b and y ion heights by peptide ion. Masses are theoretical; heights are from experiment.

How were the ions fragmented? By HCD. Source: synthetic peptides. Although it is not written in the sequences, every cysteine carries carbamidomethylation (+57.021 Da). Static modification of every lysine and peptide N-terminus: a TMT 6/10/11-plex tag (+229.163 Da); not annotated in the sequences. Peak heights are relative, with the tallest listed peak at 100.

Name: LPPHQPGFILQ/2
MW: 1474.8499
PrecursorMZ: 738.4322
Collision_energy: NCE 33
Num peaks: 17
147.08 20 y1
260.16 17 y2
343.25 49 b1
401.74 100 b5^2
440.31 9 b2
450.27 4 b6^2
478.78 31 b7^2
552.31 97 b8^2
608.86 70 b9^2
665.40 24 b10^2
674.42 75 b4
802.48 94 b5
939.50 4 y8
1103.62 7 b8
1133.61 15 y10
1216.70 6 b9
1329.79 3 b10

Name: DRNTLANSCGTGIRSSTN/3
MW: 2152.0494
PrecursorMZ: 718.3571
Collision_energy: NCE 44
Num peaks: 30
133.06 33 y1
234.11 17 y2
251.15 64 b2^2
308.17 31 b3^2
345.20 100 b1
358.70 64 b4^2
415.24 53 b5^2
450.76 47 b6^2
501.30 23 b2
507.78 69 b7^2
551.30 35 b8^2
564.27 17 y5
615.34 10 b3
631.31 22 b9^2
659.82 32 b10^2
677.36 9 y6
710.35 22 b11^2
716.39 26 b4
734.38 26 y7
738.86 41 b12^2
795.40 9 b13^2
829.47 15 b5
835.43 13 y8
892.45 49 y9
900.51 19 b6
1014.55 12 b7
1052.48 17 y10
1139.51 18 y11
1253.55 6 y12
1324.59 8 y13

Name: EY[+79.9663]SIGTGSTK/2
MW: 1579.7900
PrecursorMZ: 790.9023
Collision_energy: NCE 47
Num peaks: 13
359.21 100 b1
376.28 54 y1
477.32 23 y2
564.36 12 y3
602.24 29 b2
621.38 22 y4
689.27 38 b3
722.42 11 y5
779.45 23 y6
802.36 10 b4
859.38 10 b5
892.53 4 y7
979.56 4 y8

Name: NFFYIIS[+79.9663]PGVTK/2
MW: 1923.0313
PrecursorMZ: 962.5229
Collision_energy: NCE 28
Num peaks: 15
344.21 15 b1
376.28 26 y1
477.32 27 y2
491.28 21 b2
576.39 5 y3
633.41 4 y4
638.35 26 b3
730.47 100 y5
801.41 35 b4
897.46 7 y6
1010.55 5 y7
1027.58 16 b6
1286.70 3 y9
1433.76 3 y10
1447.72 3 b10

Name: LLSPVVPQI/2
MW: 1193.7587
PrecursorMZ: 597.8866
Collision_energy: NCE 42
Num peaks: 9
132.10 6 y1
260.16 18 y2
343.25 53 b1
357.21 55 y3
456.34 47 b2
543.37 100 b3
640.42 12 b4
739.49 81 b5
838.56 17 b6